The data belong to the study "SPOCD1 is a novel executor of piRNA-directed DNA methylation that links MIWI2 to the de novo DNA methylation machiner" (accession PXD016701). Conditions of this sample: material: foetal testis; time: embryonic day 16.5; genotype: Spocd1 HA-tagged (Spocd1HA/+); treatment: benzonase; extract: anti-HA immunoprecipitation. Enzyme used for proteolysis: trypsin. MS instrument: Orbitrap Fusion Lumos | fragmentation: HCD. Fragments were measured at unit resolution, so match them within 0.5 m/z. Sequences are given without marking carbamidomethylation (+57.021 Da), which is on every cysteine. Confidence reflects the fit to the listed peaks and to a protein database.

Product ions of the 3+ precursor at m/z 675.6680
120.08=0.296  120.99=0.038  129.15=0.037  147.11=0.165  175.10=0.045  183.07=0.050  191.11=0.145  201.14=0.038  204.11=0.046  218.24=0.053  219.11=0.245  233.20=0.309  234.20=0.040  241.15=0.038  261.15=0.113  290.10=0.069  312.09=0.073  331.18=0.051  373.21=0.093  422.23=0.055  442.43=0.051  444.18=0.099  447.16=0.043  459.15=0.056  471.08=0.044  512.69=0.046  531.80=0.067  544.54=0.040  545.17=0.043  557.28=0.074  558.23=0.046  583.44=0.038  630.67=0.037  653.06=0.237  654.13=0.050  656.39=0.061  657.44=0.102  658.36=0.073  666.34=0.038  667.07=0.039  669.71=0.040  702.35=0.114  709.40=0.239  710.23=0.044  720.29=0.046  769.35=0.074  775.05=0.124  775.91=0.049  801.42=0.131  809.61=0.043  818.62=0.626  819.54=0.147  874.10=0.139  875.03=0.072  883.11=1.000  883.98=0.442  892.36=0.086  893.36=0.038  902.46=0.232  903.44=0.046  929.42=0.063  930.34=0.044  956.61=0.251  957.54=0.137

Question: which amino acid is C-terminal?
R (arginine).

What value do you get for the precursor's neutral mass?
Result 2023.982 Da; calc: (m/z − 1.00728) × 3.

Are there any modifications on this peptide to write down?
No, none.

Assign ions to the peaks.
y1: 175.10
y6: 657.44
y11 2+: 653.06
y12 2+: 709.40
y13 2+: 775.05
y14 2+: 818.62
y15 2+: 883.11
y16 2+: 956.61
b2: 261.15
b12 2+: 720.29
y15-H2O 2+: 874.10
a2: 233.20
imm. F: 120.08

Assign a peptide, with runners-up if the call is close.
{"LFESMLSECRDALQAVR": "99%"}

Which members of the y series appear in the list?
y1, y6, y11, y12, y13, y14, y15 and y16.

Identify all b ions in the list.
b2 and b12.